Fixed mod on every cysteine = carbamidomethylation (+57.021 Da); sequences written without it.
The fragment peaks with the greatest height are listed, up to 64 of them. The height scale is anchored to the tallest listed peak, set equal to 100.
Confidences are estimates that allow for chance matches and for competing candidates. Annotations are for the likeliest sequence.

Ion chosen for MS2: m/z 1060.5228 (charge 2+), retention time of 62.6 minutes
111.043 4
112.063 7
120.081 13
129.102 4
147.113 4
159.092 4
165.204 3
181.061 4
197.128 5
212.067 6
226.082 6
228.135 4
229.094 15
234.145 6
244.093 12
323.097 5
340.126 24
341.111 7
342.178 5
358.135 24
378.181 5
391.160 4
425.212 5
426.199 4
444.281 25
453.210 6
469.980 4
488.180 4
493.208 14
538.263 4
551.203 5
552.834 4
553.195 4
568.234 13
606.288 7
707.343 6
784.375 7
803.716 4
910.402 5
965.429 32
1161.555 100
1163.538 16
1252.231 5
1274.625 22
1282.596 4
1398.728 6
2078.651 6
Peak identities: 1161.555 = y12; 965.429 = y10; 340.126 = b3-H2O; 358.135 = b3; 1274.625 = y13; 229.094 = int NN; 493.208 = y4; 120.081 = immonium F; 568.234 = b5-H2O; 244.093 = b2; 606.288 = y5; 341.111 = b3-NH3; 226.082 = b2-H2O; 707.343 = y6; 453.210 = b4-H2O; 378.181 = y3; 197.128 = int PV; 342.178 = int NNL; 228.135 = int NL; 147.113 = y1; 129.102 = y1-H2O
Top candidate: ENNLDFILPVGGGSTIDCAK
Estimated confidence: secure, 99%
Modified residues: only the fixed ones; Calculated monoisotopic mass: 2119.0256 Da; Error: +2.6 ppm; Explained intensity: 68%; Bond coverage: 10 of 19; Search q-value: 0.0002; Precursor neutral mass: 2119.031 Da

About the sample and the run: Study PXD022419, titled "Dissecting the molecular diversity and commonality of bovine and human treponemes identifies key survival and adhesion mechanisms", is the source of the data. Experimental condition: organism: Treponema pedis; material: cell pellet. Proteolysis was carried out with trypsin. Which instrument? Q Exactive.